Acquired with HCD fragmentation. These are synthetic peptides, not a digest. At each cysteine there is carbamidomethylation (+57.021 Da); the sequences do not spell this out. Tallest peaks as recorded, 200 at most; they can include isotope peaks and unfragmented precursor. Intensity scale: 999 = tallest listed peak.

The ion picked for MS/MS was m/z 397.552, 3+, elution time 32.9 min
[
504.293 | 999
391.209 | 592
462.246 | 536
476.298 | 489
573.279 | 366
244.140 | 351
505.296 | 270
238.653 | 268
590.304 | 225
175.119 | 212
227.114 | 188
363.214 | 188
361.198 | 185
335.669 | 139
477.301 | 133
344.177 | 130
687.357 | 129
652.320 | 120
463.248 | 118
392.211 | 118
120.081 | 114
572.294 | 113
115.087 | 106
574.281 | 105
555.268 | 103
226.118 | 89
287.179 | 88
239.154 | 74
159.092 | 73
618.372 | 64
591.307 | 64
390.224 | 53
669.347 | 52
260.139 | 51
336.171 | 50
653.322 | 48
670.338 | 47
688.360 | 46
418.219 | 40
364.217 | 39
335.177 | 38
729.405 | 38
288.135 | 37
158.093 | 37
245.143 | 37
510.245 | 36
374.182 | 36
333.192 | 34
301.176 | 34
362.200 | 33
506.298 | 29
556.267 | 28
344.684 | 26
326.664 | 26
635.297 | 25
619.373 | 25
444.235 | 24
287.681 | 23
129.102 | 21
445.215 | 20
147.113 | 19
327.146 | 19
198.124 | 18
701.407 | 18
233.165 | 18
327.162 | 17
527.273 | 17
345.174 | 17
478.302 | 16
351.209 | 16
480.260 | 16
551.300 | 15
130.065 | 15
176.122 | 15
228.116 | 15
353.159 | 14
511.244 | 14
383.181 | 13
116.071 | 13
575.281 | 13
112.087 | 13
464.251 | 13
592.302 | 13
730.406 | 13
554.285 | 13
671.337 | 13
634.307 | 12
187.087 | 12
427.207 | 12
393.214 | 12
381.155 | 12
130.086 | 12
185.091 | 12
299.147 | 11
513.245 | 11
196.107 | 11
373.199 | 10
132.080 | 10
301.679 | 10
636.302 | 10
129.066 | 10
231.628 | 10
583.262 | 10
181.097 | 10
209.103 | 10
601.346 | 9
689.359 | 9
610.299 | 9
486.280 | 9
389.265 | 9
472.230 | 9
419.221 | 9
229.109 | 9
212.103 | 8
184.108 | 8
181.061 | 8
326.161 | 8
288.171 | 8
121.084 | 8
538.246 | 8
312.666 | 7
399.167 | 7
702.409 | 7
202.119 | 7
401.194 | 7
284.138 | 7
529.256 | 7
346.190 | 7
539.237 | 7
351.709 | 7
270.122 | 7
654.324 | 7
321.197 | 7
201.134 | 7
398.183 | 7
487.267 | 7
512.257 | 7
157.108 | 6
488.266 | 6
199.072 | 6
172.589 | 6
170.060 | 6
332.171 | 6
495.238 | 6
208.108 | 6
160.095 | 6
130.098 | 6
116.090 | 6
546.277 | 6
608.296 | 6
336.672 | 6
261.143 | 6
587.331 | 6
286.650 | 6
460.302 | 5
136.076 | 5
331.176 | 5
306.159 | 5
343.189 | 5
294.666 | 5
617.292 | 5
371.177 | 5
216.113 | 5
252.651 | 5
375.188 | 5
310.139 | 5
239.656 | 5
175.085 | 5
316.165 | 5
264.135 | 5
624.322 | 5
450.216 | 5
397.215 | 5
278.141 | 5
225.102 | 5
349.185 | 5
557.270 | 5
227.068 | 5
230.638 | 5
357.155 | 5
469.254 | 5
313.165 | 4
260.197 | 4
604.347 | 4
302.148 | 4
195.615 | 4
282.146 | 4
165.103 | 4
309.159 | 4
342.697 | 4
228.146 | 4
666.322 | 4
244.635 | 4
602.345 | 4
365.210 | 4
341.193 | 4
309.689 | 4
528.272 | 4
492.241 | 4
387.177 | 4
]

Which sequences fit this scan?
SRFLPQTWR
Reliability: near certain

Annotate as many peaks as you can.
504.293 b4
391.209 b3
462.246 y3
476.298 a4
573.279 y4-NH3
244.140 b2
505.296 b4 isotope
590.304 y4
175.119 y1
227.114 b2-NH3
363.214 a3
361.198 y2
335.669 y5-NH3^2+
477.301 a4 isotope
687.357 y5
463.248 y3 isotope
392.211 b3 isotope
120.081 imm. F
572.294 y4-H2O
574.281 y4-NH3 isotope
226.118 int. PQ
159.092 imm. W
591.307 y4 isotope
669.347 y5-H2O
260.139 int. TW-CO
336.171 y5-NH3^2+ isotope
688.360 y5 isotope
364.217 a3 isotope
335.177 y5-H2O^2+
729.405 b6
288.135 int. TW
158.093 y1-NH3
245.143 b2 isotope
374.182 b3-NH3
301.176 b5^2+
362.200 y2 isotope
506.298 b4 2nd isotope
444.235 y3-H2O
445.215 y3-NH3
198.124 int. PQ-CO
701.407 a6
478.302 a4 2nd isotope
176.122 y1 isotope
228.116 b2-NH3 isotope
575.281 y4-NH3 2nd isotope
112.087 imm. R-NH3
464.251 y3 2nd isotope
730.406 b6 isotope
393.214 b3 2nd isotope
513.245 int. PQTW
196.107 b3^2+
373.199 b3-H2O
301.679 b5^2+ isotope
231.628 y3^2+
601.346 b5
689.359 y5 2nd isotope
486.280 b4-H2O
121.084 imm. F isotope
702.409 a6 isotope
270.122 int. TW-H2O
487.267 b4-NH3
157.108 y1-H2O
172.589 y2-NH3^2+
160.095 imm. W isotope
336.672 y5-NH3^2+ 2nd isotope
261.143 int. TW-CO isotope
286.650 y4-H2O^2+
343.189 y2-H2O
252.651 b4^2+
375.188 b3-NH3 isotope
602.345 b5 isotope
365.210 b6^2+

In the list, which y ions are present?
y1, y2, y3, y4 and y5.